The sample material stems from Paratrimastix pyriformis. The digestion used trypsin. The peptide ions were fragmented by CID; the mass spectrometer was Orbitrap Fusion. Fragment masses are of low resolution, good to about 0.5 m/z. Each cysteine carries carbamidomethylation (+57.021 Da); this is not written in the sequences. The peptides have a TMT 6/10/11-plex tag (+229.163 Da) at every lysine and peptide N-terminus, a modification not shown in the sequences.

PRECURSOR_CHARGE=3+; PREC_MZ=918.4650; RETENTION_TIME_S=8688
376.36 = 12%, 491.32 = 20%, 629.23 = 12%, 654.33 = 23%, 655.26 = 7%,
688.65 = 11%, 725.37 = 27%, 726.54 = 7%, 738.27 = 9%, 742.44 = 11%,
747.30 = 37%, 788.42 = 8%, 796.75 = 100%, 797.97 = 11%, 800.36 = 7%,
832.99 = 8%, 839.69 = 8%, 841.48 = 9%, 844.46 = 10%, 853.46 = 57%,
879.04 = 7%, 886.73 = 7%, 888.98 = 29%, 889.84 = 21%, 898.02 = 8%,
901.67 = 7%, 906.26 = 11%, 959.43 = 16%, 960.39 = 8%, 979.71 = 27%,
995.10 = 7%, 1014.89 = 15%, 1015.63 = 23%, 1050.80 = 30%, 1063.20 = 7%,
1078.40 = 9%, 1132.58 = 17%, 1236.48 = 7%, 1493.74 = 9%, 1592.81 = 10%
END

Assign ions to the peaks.
y1 +K 376.36 | y2 +D 491.32 | y3 +Y 654.33 | y4 +A 725.37 | y5 +A 796.75 | y6 +Y 959.43 | y10(2+) 688.65 | y16(2+) 1063.20 | b4 629.23 | b5 +L 742.44 | b13(2+) 841.48 | b14(2+) +L 898.02 | b15(2+) +Y 979.71 | b16(2+) +A 1014.89 | b17(2+) +A 1050.80 | b14-18(2+) 888.98 | y3 iso1 655.26 | y4 iso1 726.54 | y6 iso1 960.39

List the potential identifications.
- NSVVLFDDMQTDSLYAAYDK [very strong]

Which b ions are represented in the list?
b4, b5, b13, b14, b15, b16 and b17.

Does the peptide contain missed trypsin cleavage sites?
Zero missed sites.

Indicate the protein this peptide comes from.
Class I SAM-dependent methyltransferase (PAPYR_8574, A0ABQ8UD19), residues 240 to 259.

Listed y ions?
y1, y2, y3, y4, y5, y6, y10 and y16.